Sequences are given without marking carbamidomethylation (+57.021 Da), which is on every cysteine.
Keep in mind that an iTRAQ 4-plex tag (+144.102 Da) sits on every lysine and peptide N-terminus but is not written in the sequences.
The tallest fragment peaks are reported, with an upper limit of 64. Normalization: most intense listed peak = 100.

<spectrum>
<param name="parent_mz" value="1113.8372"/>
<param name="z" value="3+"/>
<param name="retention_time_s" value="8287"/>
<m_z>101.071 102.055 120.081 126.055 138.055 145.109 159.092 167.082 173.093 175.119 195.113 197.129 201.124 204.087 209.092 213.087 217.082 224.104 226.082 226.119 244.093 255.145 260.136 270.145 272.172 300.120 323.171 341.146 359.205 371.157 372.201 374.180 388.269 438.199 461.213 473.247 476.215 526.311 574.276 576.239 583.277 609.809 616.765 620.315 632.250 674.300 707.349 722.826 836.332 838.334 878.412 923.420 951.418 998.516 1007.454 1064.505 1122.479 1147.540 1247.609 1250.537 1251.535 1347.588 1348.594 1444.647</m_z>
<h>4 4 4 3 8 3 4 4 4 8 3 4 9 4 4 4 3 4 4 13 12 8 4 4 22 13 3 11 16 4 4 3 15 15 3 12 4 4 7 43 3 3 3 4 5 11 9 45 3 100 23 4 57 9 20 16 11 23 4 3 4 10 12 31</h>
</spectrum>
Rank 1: DNSDFDLLTVSETANEPPQDEGNSFNSPR - near certain, 99%
Mods: only the fixed ones
Elemental formula: C137[13C]3H211N38[15N]O56
Calculated monoisotopic mass: 3338.4933 Da
Error: -1.1 ppm
Matched intensity: 83%
Bonds covered: 19 of 28
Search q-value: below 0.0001
From protein: Eukaryotic translation initiation factor 3 subunit D (Eif3d, O70194)
Organism: Mus musculus
Measured neutral mass: 3338.490 Da
Identified fragments: y1 175.119 | y2 272.172 | y3 359.205 | y4 473.247 | y5 620.315 | y6 707.349 | y8 878.412 | y9 1007.454 | y10 1122.479 | y11 1250.537 | y12 1347.588 | y12^2 674.300 | y13 1444.647 | y13^2 722.826 | b1 260.136 | b2 374.180 | b3 461.213 | b4 576.239 | b6 838.334 | b7 951.418 | b8 1064.505 | y2-NH3 255.145 | y11-H2O^2 616.765 | b9-H2O 1147.540 | a7 923.420 | int TA 173.093 | int PP 195.113 | int TV 201.124 | int SE 217.082 | int NE-H2O 226.082 | int PQ 226.119 | int NE 244.093 | int PPQ 323.171 | int NEP 341.146 | int NEPP 438.199 | imm Q 101.071 | imm E 102.055 | imm F 120.081 | tag ion 145.109 | y11+i 1251.535 | y12+i 1348.594

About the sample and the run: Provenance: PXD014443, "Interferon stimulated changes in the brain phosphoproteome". Sampled organism(s): Mus musculus. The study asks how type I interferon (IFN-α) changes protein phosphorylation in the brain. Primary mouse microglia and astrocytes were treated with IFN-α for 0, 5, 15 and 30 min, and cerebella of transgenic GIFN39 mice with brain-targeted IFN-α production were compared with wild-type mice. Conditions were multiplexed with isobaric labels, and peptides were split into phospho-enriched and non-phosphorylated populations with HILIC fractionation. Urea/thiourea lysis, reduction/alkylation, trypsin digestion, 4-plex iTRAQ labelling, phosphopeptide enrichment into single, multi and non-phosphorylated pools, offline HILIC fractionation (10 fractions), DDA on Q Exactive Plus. Sample details: material: primary astrocytes; extract: singly phosphorylated peptides; fraction: 2. The proteins were cleaved with trypsin.